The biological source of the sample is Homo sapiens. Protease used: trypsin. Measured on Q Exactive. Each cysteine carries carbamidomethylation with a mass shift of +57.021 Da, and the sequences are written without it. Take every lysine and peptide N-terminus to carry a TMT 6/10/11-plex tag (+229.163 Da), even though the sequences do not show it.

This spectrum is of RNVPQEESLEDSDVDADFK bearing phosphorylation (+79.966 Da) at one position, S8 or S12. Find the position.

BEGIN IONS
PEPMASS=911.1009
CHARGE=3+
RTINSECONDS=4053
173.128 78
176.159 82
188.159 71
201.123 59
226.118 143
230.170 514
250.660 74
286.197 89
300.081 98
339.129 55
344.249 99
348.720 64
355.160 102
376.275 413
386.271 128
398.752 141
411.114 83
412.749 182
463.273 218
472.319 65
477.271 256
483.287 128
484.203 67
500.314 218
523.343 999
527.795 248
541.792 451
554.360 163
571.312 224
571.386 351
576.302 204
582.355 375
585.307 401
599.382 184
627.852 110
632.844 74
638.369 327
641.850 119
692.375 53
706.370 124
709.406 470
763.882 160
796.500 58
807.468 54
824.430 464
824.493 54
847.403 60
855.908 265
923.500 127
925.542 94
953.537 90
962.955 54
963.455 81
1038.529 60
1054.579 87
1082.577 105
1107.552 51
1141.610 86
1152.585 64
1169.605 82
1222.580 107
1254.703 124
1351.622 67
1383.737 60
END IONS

The site is S12: RNVPQEESLEDS(ph)DVDADFK. Placement on S12 fits b(8)(2+) at 585.307, b(10)(2+) at 706.370 and b(11)(2+) at 763.882; placement on S8 does not.

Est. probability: 0.99
Ion assignments: SL-CO internal 173.13; SL internal 201.12; PQ internal 226.12; intact tag 230.17; b(2)(2+) 250.66; b(4)(2+) 348.72; PQE internal 355.16; y(1) 376.28; b(1) 386.27; b(5)(2+) 412.75; a(2) 472.32; b(6)(2+) 477.27; b(2)-NH3 483.29; PQEE internal 484.20; b(2) 500.31; y(2) 523.34; b(7)(2+) 541.79; a(3) 571.39; b(8)-H2O(2+) 576.30; b(3)-NH3 582.36; b(8)(2+) 585.31; b(3) 599.38; b(9)-H2O(2+) 632.84; y(3) 638.37; b(9)(2+) 641.85; y(4)-NH3 692.38; b(10)(2+) 706.37; y(4) 709.41; b(11)(2+) 763.88; a(5) 796.50; b(5)-NH3 807.47; y(5) 824.43; b(5) 824.49; b(13)-H3PO4(2+) 855.91; y(6) 923.50; a(6) 925.54; b(6) 953.54; b(15)-H3PO4(2+) 962.96; b(15)-H3PO4(2+) M+1 963.46; y(7) 1038.53; a(7) 1054.58; b(7) 1082.58; y(8)-H3PO4 1107.55; a(8) 1141.61; b(8)-NH3 1152.59; b(8) 1169.61; y(9)-H3PO4 1222.58; y(10)-H3PO4 1351.62